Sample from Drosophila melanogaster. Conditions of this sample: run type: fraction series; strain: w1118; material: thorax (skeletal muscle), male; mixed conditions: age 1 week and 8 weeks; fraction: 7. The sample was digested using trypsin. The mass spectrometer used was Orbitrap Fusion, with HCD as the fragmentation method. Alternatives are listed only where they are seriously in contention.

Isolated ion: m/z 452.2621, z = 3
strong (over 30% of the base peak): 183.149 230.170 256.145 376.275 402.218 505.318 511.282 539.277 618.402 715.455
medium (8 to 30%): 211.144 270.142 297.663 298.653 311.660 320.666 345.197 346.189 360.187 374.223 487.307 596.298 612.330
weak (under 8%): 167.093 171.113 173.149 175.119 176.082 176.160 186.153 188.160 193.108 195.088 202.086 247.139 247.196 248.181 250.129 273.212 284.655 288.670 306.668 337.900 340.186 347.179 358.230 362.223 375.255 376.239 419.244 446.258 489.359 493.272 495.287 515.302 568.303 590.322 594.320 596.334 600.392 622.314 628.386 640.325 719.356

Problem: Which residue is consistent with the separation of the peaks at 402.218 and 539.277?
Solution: The distance between the peaks is 137.059, which fits the residue mass of histidine (H), 137.059.

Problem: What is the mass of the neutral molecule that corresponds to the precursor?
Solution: Taking the proton mass 1.00728 off the m/z and then multiplying by 3 gives 1353.764 Da.

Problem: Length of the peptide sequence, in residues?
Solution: The peptide is 8 residues long.

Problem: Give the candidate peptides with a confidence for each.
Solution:
1) [TMT6plex]-DGHTPLEK[TMT6plex] (confidence 0.99)

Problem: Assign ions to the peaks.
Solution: 376.275 = y1+; 505.318 = y2+; 618.402 = y3+; 715.455 = y4+; 358.230 = y4++; 345.197 = b1+; 402.218 = b2+; 539.277 = b3+; 270.142 = b3++; 640.325 = b4+; 320.666 = b4++; 487.307 = y2-H2O+; 600.392 = y3-H2O+; 622.314 = b4-H2O+; 311.660 = b4-H2O++; 360.187 = b5-H2O++; 374.223 = a2+; 511.282 = a3+; 612.330 = a4+; 446.258 = p-H2O+++; 167.093 = int. GH-CO; 183.149 = int. PL-CO; 195.088 = int. GH; 211.144 = int. PL; 340.186 = int. PLE; 230.170 = tag ion

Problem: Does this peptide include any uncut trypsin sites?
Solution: There are none.

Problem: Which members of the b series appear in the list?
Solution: b1, b2, b3 and b4.

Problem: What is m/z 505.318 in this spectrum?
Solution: The peak at m/z 505.318 is assigned to y2+, which represents the last 2 residues (EK), charge 1+.